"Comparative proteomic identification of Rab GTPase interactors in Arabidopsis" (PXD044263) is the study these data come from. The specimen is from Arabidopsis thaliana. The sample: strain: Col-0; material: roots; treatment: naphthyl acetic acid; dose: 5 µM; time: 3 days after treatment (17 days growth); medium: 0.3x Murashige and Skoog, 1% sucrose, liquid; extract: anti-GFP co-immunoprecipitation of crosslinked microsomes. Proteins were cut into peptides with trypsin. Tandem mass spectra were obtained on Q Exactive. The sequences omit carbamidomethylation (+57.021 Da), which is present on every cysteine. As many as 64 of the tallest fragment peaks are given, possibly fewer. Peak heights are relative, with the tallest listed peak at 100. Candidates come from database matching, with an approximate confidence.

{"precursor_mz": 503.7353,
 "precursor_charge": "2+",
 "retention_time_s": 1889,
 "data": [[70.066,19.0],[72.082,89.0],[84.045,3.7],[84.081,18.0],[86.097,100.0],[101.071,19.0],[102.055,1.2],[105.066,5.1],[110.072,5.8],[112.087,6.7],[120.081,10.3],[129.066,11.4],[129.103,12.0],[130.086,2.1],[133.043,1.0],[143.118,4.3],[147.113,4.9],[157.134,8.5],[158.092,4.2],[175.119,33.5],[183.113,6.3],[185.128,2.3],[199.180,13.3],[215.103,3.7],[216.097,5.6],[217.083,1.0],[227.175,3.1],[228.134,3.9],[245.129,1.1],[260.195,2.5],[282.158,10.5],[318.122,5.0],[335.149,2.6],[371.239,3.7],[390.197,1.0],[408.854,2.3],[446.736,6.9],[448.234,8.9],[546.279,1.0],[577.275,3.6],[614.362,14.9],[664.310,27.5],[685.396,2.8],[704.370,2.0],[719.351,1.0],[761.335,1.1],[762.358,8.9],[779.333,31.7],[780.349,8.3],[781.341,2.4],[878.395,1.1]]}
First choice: GAVDSELCR (confidence 0.99)
Modifications: only the fixed ones; Precursor mass error: +1.1 ppm; Intensity explained: 65%; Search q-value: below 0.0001
Ions assigned:
m/z 175.12: y1
m/z 335.15: y2
m/z 448.23: y3
m/z 577.28: y4
m/z 664.31: y5
m/z 779.33: y6
m/z 878.40: y7
m/z 129.07: b2
m/z 228.13: b3
m/z 158.09: y1-NH3
m/z 318.12: y2-NH3
m/z 101.07: a2
m/z 215.10: int VD
m/z 217.08: int SE
m/z 72.08: Imm-V
m/z 84.05: Imm-E-H2O
m/z 86.10: Imm-L/I
m/z 102.06: Imm-E
m/z 112.09: Imm-R-NH3
m/z 133.04: Imm-C(cam)